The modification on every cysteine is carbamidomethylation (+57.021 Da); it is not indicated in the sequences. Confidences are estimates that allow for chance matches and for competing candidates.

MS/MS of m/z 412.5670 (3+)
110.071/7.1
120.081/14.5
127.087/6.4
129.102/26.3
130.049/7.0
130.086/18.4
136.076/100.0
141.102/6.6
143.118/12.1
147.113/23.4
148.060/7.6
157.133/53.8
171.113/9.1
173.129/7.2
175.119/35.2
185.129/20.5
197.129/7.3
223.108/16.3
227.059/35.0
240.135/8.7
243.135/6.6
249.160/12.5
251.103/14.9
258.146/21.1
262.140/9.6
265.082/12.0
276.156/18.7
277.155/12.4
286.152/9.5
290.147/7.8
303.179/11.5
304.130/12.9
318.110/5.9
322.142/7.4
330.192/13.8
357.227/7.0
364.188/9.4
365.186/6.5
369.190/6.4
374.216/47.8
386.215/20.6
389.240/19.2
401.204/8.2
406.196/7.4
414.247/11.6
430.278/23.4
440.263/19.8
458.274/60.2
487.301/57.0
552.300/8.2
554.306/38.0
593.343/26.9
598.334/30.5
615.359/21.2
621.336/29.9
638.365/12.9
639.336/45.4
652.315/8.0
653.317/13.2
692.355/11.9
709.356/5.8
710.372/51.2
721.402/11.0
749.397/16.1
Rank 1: RLSTYQLAQR (confidence 0.99)
Calculated mass: 1234.6782 Da | Intensity explained: 42% | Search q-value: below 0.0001 | Protein: Ribonuclease VapC4 (vapC4, O07783) | Position in protein: 57-66 | Order not shown by the fragments: R1-S3
Peaks accounted for: {"y1 +R": 175.119, "y2 +Q": 303.179, "y3 +A": 374.216, "y4 +L": 487.301, "y5 +Q": 615.359, "b3 +RLS": 357.227, "b4 +T": 458.274, "b5 +Y": 621.336, "b6 +Q": 749.397, "y2-NH3": 286.152, "y5-NH3": 598.334, "b2-NH3++": 127.087, "b4-H2O": 440.263, "a4": 430.278, "a5": 593.343, "a6": 721.402, "Y immonium": 136.076}

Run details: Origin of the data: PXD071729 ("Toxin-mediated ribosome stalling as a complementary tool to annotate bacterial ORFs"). The sample was prepared from Mycobacterium tuberculosis H37Rv. The sample was digested using trypsin. These spectra were measured on Orbitrap Eclipse.